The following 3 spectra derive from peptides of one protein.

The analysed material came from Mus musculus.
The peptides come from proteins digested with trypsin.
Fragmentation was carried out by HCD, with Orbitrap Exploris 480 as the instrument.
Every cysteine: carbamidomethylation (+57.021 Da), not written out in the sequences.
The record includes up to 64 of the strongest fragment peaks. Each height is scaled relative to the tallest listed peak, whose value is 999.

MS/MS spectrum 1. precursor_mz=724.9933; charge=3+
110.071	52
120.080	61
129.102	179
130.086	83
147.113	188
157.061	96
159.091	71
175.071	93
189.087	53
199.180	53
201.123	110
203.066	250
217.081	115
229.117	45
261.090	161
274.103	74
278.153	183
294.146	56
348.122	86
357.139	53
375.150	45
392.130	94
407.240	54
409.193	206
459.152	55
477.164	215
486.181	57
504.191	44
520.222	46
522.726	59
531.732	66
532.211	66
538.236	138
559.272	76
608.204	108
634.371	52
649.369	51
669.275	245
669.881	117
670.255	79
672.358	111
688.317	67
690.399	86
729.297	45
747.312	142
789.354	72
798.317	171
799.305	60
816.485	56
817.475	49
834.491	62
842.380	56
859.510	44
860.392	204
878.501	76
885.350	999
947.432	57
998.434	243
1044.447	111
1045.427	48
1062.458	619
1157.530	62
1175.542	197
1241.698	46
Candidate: SDATEKDLSDLISEMEMMK - 99%
Peak identities:
110.071	52	?
120.080	61	?
129.102	179	y1-H2O
130.086	83	y1-NH3
147.113	188	y1
157.061	96	?
159.091	71	?
175.071	93	a2
189.087	53	internal SE-CO
199.180	53	?
201.123	110	internal LS
203.066	250	b2
217.081	115	internal SE
229.117	45	internal DL
261.090	161	internal EM
274.103	74	b3
278.153	183	y2
294.146	56	?
348.122	86	internal SEM
357.139	53	b4-H2O
375.150	45	b4
392.130	94	internal MEM
407.240	54	?
409.193	206	y3
459.152	55	?
477.164	215	internal SEME
486.181	57	b5-H2O
504.191	44	b5
520.222	46	y4-H2O
522.726	59	b10-H2O^2+
531.732	66	b10^2+
532.211	66	?
538.236	138	y4
559.272	76	?
608.204	108	?
634.371	52	?
649.369	51	?
669.275	245	y5
669.881	117	?
670.255	79	?
672.358	111	?
688.317	67	?
690.399	86	?
729.297	45	b7-H2O
747.312	142	b7
789.354	72	?
798.317	171	y6
799.305	60	?
816.485	56	?
817.475	49	?
834.491	62	?
842.380	56	b8-H2O
859.510	44	?
860.392	204	b8
878.501	76	?
885.350	999	y7
947.432	57	b9
998.434	243	y8
1044.447	111	b10-H2O
1045.427	48	b10-NH3
1062.458	619	b10
1157.530	62	b11-H2O
1175.542	197	b11
1241.698	46	?

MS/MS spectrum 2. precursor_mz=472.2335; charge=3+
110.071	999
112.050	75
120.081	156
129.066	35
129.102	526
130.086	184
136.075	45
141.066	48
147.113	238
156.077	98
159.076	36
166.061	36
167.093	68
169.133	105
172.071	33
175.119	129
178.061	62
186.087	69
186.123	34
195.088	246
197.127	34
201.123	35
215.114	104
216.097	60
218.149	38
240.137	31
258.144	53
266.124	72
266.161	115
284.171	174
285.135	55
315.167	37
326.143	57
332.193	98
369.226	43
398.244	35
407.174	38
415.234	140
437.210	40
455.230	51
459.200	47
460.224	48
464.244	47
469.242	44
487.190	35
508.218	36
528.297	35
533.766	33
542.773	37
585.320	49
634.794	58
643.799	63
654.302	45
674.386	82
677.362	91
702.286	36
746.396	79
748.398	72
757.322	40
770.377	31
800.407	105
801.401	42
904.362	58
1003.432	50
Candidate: KSDFHSQMAVHK - 99%
Peak identities:
110.071	999	immonium H
112.050	75	?
120.081	156	immonium F
129.066	35	?
129.102	526	y1-H2O
130.086	184	y1-NH3
136.075	45	?
141.066	48	?
147.113	238	y1
156.077	98	?
159.076	36	?
166.061	36	?
167.093	68	?
169.133	105	?
172.071	33	?
175.119	129	?
178.061	62	?
186.087	69	?
186.123	34	?
195.088	246	?
197.127	34	?
201.123	35	?
215.114	104	?
216.097	60	?
218.149	38	?
240.137	31	?
258.144	53	?
266.124	72	?
266.161	115	y2-H2O
284.171	174	y2
285.135	55	?
315.167	37	?
326.143	57	?
332.193	98	?
369.226	43	?
398.244	35	?
407.174	38	b7-NH3^2+
415.234	140	?
437.210	40	?
455.230	51	?
459.200	47	?
460.224	48	b4-H2O
464.244	47	?
469.242	44	y8^2+
487.190	35	internal SDFH
508.218	36	b9-NH3^2+
528.297	35	?
533.766	33	y9-H2O^2+
542.773	37	y9^2+
585.320	49	y5
634.794	58	b11^2+
643.799	63	y11^2+
654.302	45	?
674.386	82	?
677.362	91	?
702.286	36	?
746.396	79	?
748.398	72	?
757.322	40	?
770.377	31	?
800.407	105	y7
801.401	42	?
904.362	58	?
1003.432	50	?

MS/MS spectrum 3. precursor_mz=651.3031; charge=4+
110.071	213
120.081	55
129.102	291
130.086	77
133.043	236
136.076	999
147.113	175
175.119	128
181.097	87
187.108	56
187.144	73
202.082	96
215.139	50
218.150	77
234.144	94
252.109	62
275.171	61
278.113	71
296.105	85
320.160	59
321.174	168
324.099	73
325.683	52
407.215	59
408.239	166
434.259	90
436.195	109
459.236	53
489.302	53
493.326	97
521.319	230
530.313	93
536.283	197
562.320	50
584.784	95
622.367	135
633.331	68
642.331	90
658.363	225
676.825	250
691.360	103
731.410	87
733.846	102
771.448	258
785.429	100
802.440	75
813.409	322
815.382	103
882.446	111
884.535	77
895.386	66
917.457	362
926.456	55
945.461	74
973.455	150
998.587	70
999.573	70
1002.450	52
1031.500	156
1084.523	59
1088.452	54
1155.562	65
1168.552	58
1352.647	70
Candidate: RPPGLEYCYNPSHNPEEQLSSK - 99%
Peak identities:
110.071	213	immonium H
120.081	55	?
129.102	291	y1-H2O
130.086	77	y1-NH3
133.043	236	immonium C(cam)
136.076	999	immonium Y
147.113	175	y1
175.119	128	?
181.097	87	?
187.108	56	?
187.144	73	?
202.082	96	?
215.139	50	?
218.150	77	?
234.144	94	y2
252.109	62	internal HN
275.171	61	?
278.113	71	internal YN
296.105	85	internal YC-CO
320.160	59	?
321.174	168	y3
324.099	73	internal YC
325.683	52	b6^2+
407.215	59	b7^2+
408.239	166	b4
434.259	90	y4
436.195	109	internal NPSH
459.236	53	y8^2+
489.302	53	?
493.326	97	a5
521.319	230	b5
530.313	93	?
536.283	197	?
562.320	50	y5
584.784	95	y10^2+
622.367	135	?
633.331	68	b6-NH3
642.331	90	?
658.363	225	?
676.825	250	y12^2+
691.360	103	y6
731.410	87	?
733.846	102	y13^2+
771.448	258	?
785.429	100	?
802.440	75	?
813.409	322	?
815.382	103	y14^2+
882.446	111	?
884.535	77	?
895.386	66	y15^2+
917.457	362	y8
926.456	55	?
945.461	74	a8
973.455	150	b8
998.587	70	?
999.573	70	?
1002.450	52	?
1031.500	156	y9
1084.523	59	?
1088.452	54	?
1155.562	65	?
1168.552	58	y10
1352.647	70	y12

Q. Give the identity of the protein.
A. Fibroblast growth factor receptor 1 (Fgfr1, P16092).

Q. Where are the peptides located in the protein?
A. KSDFHSQMAVHK (405-416), SDATEKDLSDLISEMEMMK (518-536), RPPGLEYCYNPSHNPEEQLSSK (577-598).

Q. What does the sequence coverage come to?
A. 6% (53 of 822 residues).